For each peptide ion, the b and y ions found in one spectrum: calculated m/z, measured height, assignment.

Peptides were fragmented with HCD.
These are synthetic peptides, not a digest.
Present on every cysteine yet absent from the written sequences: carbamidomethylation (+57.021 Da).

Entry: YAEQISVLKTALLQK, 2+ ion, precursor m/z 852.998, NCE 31
147.113 (rel. 24) [y1]
235.108 (rel. 54) [b2]
275.171 (rel. 32) [y2]
364.150 (rel. 35) [b3]
388.255 (rel. 26) [y3]
492.209 (rel. 60) [b4]
501.340 (rel. 15) [y4]
550.856 (rel. 5) [y10 2+]
572.377 (rel. 13) [y5]
605.293 (rel. 22) [b5]
607.398 (rel. 7) [y11 2+]
671.427 (rel. 13) [y12 2+]
673.424 (rel. 29) [y6]
692.325 (rel. 6) [b6]
715.916 (rel. 1) [b13 2+]
735.948 (rel. 32) [y13 2+]
771.467 (rel. 16) [y14 2+]
791.393 (rel. 9) [b7]
801.519 (rel. 33) [y7]
904.477 (rel. 5) [b8]
914.603 (rel. 45) [y8]
1013.672 (rel. 23) [y9]
1032.572 (rel. 2) [b9]
1100.704 (rel. 100) [y10]
1133.620 (rel. 6) [b10]
1204.657 (rel. 7) [b11]
1213.788 (rel. 35) [y11]
1317.741 (rel. 10) [b12]
1341.846 (rel. 10) [y12]
1430.825 (rel. 6) [b13]
1470.889 (rel. 4) [y13]

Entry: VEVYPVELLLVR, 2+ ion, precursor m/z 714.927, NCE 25
175.119 (rel. 2) [y1]
229.118 (rel. 62) [b2]
274.187 (rel. 2) [y2]
328.187 (rel. 70) [b3]
387.271 (rel. 3) [y3]
469.805 (rel. 36) [y8 2+]
491.250 (rel. 14) [b4]
500.355 (rel. 3) [y4]
551.337 (rel. 23) [y9 2+]
588.303 (rel. 1) [b5]
600.871 (rel. 1) [y10 2+]
613.440 (rel. 3) [y5]
742.482 (rel. 4) [y6]
841.551 (rel. 4) [y7]
938.603 (rel. 100) [y8]
1101.667 (rel. 24) [y9]
1200.735 (rel. 14) [y10]

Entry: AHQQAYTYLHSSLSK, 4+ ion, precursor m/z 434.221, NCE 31
147.113 (rel. 30) [y1]
209.103 (rel. 65) [b2]
233.114 (rel. 18) [b4 2+]
234.145 (rel. 37) [y2]
268.632 (rel. 4) [b5 2+]
329.680 (rel. 50) [y6 2+]
337.162 (rel. 65) [b3]
347.229 (rel. 8) [y3]
386.222 (rel. 44) [y7 2+]
434.261 (rel. 26) [y4]
465.220 (rel. 96) [b4]
467.753 (rel. 49) [y8 2+]
518.277 (rel. 84) [y9 2+]
521.293 (rel. 67) [y5]
536.258 (rel. 80) [b5]
599.809 (rel. 38) [y10 2+]
635.327 (rel. 4) [y11 2+]
658.352 (rel. 100) [y6]
699.321 (rel. 3) [b6]
771.436 (rel. 60) [y7]
934.499 (rel. 30) [y8]
1035.547 (rel. 10) [y9]

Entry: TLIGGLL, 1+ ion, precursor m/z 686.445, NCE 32
132.102 (rel. 2) [y1]
215.139 (rel. 100) [b2]
245.186 (rel. 12) [y2]
302.207 (rel. 6) [y3]
328.223 (rel. 14) [b3]
359.229 (rel. 13) [y4]
385.245 (rel. 9) [b4]
442.266 (rel. 38) [b5]
472.313 (rel. 25) [y5]
555.350 (rel. 15) [b6]

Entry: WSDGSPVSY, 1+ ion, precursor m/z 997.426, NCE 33
182.081 (rel. 11) [y1]
269.113 (rel. 51) [y2]
274.119 (rel. 16) [b2]
368.182 (rel. 10) [y3]
389.146 (rel. 6) [b3]
446.167 (rel. 6) [b4]
465.234 (rel. 100) [y4]
533.199 (rel. 12) [b5]
552.266 (rel. 6) [y5]
630.252 (rel. 7) [b6]
729.320 (rel. 6) [b7]
816.352 (rel. 2) [b8]

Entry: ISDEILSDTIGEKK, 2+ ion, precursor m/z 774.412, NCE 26
201.123 (rel. 8) [b2]
275.208 (rel. 17) [y2]
316.150 (rel. 8) [b3]
445.193 (rel. 67) [b4]
461.272 (rel. 17) [y4]
558.277 (rel. 42) [b5]
616.840 (rel. 17) [y11 2+]
671.361 (rel. 8) [b6]
674.354 (rel. 33) [y12 2+]
675.404 (rel. 25) [y6]
717.870 (rel. 50) [y13 2+]
790.430 (rel. 17) [y7]
877.463 (rel. 83) [y8]
990.547 (rel. 100) [y9]
1103.631 (rel. 33) [y10]
1347.700 (rel. 8) [y12]

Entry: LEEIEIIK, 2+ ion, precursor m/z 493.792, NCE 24
147.113 (rel. 5) [y1]
243.134 (rel. 50) [b2]
260.197 (rel. 5) [y2]
372.177 (rel. 9) [b3]
373.281 (rel. 4) [y3]
485.261 (rel. 5) [b4]
502.324 (rel. 7) [y4]
614.303 (rel. 3) [b5]
615.408 (rel. 16) [y5]
727.387 (rel. 3) [b6]
744.450 (rel. 100) [y6]
873.493 (rel. 43) [y7]

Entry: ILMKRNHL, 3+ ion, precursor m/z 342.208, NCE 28
132.102 (rel. 9) [y1]
227.175 (rel. 2) [b2]
269.161 (rel. 5) [y2]
334.204 (rel. 5) [y5 2+]
383.204 (rel. 2) [y3]
399.724 (rel. 100) [y6 2+]
447.261 (rel. 15) [b7 2+]
456.266 (rel. 85) [y7 2+]
539.305 (rel. 8) [y4]
667.400 (rel. 28) [y5]
798.440 (rel. 20) [y6]

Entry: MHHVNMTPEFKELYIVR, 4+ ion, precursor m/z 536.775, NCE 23
175.119 (rel. 1) [y1]
269.107 (rel. 2) [b2]
274.187 (rel. 1) [y2]
310.142 (rel. 8) [b5 2+]
375.662 (rel. 13) [b6 2+]
387.271 (rel. 3) [y3]
406.166 (rel. 3) [b3]
426.186 (rel. 33) [b7 2+]
431.912 (rel. 19) [y10 3+]
465.594 (rel. 2) [y11 3+]
505.234 (rel. 2) [b4]
534.316 (rel. 11) [y8 2+]
539.234 (rel. 5) [b9 2+]
550.335 (rel. 4) [y4]
598.837 (rel. 2) [y9 2+]
619.277 (rel. 6) [b5]
647.364 (rel. 100) [y10 2+]
663.419 (rel. 3) [y5]
671.684 (rel. 8) [y16 3+]
697.888 (rel. 10) [y11 2+]
750.317 (rel. 7) [b6]
763.408 (rel. 3) [y12 2+]
792.461 (rel. 5) [y6]
820.429 (rel. 2) [y13 2+]
851.365 (rel. 3) [b7]
1067.625 (rel. 1) [y8]

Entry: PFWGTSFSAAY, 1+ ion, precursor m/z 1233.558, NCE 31
182.081 (rel. 3) [y1]
245.128 (rel. 100) [b2]
253.118 (rel. 6) [y2]
324.155 (rel. 2) [y3]
411.187 (rel. 2) [y4]
431.208 (rel. 55) [b3]
488.229 (rel. 72) [b4]
558.256 (rel. 3) [y5]
589.277 (rel. 32) [b5]
645.288 (rel. 2) [y6]
676.309 (rel. 22) [b6]
803.357 (rel. 2) [y8]
823.377 (rel. 9) [b7]
910.409 (rel. 11) [b8]
981.446 (rel. 7) [b9]
989.436 (rel. 7) [y9]
1052.484 (rel. 5) [b10]

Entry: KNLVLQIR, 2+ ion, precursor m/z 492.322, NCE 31
175.119 (rel. 16) [y1]
243.145 (rel. 12) [b2]
288.203 (rel. 5) [y2]
356.229 (rel. 12) [b3]
416.262 (rel. 12) [y3]
455.298 (rel. 6) [b4]
529.346 (rel. 50) [y4]
568.382 (rel. 1) [b5]
628.414 (rel. 58) [y5]
696.440 (rel. 2) [b6]
741.498 (rel. 68) [y6]
855.541 (rel. 100) [y7]

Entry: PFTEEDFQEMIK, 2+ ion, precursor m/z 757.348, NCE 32
147.113 (rel. 35) [y1]
245.128 (rel. 94) [b2]
260.197 (rel. 25) [y2]
346.176 (rel. 32) [b3]
391.237 (rel. 24) [y3]
520.280 (rel. 27) [y4]
604.261 (rel. 13) [b5]
648.339 (rel. 17) [y5]
719.288 (rel. 18) [b6]
795.407 (rel. 36) [y6]
866.357 (rel. 6) [b7]
910.434 (rel. 34) [y7]
994.415 (rel. 7) [b8]
1039.476 (rel. 42) [y8]
1123.458 (rel. 17) [b9]
1168.519 (rel. 38) [y9]
1254.498 (rel. 4) [b10]
1269.567 (rel. 100) [y10]
1416.635 (rel. 30) [y11]